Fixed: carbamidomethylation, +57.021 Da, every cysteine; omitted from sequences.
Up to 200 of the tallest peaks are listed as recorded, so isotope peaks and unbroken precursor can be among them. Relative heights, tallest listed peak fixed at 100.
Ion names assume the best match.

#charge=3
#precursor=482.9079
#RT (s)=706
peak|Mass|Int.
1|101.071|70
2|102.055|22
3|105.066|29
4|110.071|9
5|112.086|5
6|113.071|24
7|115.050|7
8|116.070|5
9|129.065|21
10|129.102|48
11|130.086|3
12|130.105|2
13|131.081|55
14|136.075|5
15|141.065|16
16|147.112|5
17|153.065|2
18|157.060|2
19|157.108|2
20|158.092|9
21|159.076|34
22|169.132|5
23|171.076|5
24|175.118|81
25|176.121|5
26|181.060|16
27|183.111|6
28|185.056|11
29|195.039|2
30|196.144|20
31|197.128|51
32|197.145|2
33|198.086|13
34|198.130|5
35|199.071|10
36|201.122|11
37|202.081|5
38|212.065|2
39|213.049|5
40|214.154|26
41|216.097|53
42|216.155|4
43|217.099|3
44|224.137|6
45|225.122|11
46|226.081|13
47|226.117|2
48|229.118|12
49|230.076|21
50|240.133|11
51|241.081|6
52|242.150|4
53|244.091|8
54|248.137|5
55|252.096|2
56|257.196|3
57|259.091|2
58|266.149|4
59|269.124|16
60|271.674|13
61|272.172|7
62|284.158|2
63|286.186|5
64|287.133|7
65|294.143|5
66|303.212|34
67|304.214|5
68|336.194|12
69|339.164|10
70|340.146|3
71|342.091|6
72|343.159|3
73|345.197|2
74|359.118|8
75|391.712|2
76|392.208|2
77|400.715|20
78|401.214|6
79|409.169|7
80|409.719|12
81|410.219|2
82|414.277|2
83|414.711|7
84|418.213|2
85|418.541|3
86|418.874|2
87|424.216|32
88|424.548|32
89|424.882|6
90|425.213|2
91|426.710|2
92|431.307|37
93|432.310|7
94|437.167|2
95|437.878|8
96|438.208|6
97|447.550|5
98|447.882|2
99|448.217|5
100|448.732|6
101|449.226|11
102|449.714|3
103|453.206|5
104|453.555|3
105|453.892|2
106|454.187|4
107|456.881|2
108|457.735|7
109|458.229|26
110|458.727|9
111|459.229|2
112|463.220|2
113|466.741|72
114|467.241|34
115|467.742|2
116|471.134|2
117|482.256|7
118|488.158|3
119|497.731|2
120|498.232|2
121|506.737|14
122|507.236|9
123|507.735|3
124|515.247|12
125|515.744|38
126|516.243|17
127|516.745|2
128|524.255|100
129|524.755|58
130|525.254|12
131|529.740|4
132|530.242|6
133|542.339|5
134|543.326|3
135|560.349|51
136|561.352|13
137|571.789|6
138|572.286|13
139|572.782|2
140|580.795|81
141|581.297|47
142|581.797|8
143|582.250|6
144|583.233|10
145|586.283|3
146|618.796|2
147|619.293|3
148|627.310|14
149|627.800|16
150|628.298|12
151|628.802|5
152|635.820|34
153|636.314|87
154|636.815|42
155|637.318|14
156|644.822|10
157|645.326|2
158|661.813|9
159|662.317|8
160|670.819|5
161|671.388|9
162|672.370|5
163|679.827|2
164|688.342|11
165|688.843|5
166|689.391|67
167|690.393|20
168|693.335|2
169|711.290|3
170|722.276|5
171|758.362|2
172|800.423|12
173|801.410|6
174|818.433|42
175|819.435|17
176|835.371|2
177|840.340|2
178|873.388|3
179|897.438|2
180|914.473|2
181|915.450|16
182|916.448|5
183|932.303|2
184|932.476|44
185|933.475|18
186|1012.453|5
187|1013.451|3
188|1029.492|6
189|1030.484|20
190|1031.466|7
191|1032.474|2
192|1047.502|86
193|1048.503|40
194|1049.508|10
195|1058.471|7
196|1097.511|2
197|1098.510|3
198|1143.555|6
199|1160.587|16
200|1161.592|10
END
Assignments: 101.071 Imm-Q, 102.055 Imm-E, 112.086 Imm-R-NH3, 131.081 a2, 141.065 b2-H2O, 157.108 y1-H2O, 158.092 y1-NH3, 159.076 b2, 175.118 y1, 176.121 y1 isotope, 198.086 int(SQ-H2O), 201.122 int(ID-CO), 202.081 int(DN-CO), 214.154 int(QI-CO), 216.097 int(SQ), 216.155 y3++, 217.099 int(SQ) isotope, 226.081 int(NE-H2O), 229.118 int(ID), 230.076 int(DN), 241.081 int(EE-H2O), 242.150 int(QI), 244.091 int(NE), 257.196 int(KK), 259.091 int(EE), 269.124 b3-H2O, 271.674 y4-H2O++, 286.186 y2-NH3, 287.133 b3, 303.212 y2, 304.214 y2 isotope, 336.194 y5-H2O++, 343.159 int(IDN), 345.197 y5++, 359.118 int(DNE), 400.715 y6-H2O++, 401.214 y6-H2O++ isotope, 409.719 y6++, 410.219 y6++ isotope, 414.277 y3-NH3, 431.307 y3, 432.310 y3 isotope, 457.735 y7-H2O++, 458.229 y7-NH3++, 458.727 y7-NH3++ isotope, 459.229 y11+++, 466.741 y7++, 467.241 y7++ isotope, 467.742 y7++ 2nd isotope, 488.158 int(DNEE), 515.247 b5, 515.744 y8-NH3++, 516.243 y8-NH3++ isotope, 516.745 y8-NH3++ 2nd isotope, 524.255 y8++, 524.755 y8++ isotope, 525.254 y8++ 2nd isotope, 542.339 y4-H2O, 543.326 y4-NH3, 560.349 y4, 561.352 y4 isotope, 571.789 y9-H2O++, 572.286 y9-NH3++, 580.795 y9++, 581.297 y9++ isotope, 581.797 y9++ 2nd isotope, 627.800 b11-H2O++, 628.298 b11-H2O++ isotope, 628.802 b11-H2O++ 2nd isotope, 635.820 y10-H2O++, 636.314 y10-NH3++, 636.815 y10-NH3++ isotope, 637.318 y10-NH3++ 2nd isotope, 644.822 y10++, 645.326 y10++ isotope, 672.370 y5-NH3, 679.827 y11-NH3++, 688.342 y11++, 688.843 y11++ isotope, 689.391 y5, 690.393 y5 isotope, 800.423 y6-H2O, 801.410 y6-NH3, 818.433 y6, 819.435 y6 isotope, 914.473 y7-H2O, 915.450 y7-NH3, 916.448 y7-NH3 isotope, 932.476 y7, 933.475 y7 isotope, 1029.492 y8-H2O, 1030.484 y8-NH3, 1047.502 y8, 1048.503 y8 isotope, 1049.508 y8 2nd isotope, 1143.555 y9-NH3, 1160.587 y9, 1161.592 y9 isotope
ID: ASQIDNEEEKKR
Certainty: probable
Mods: none
Formula: C58H99N19O24
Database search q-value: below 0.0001
Taxon: Mytilus edulis
Neutral mass: 1445.702 Da
Residues the ladder does not order: none

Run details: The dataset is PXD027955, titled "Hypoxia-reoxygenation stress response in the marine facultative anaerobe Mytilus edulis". Sample species: Mytilus edulis. Conditions of this sample: material: digestive gland mitochondria; extract: phosphoprotein enrichment; treatment: normoxic control. Digest: trypsin. Recorded on Q Exactive.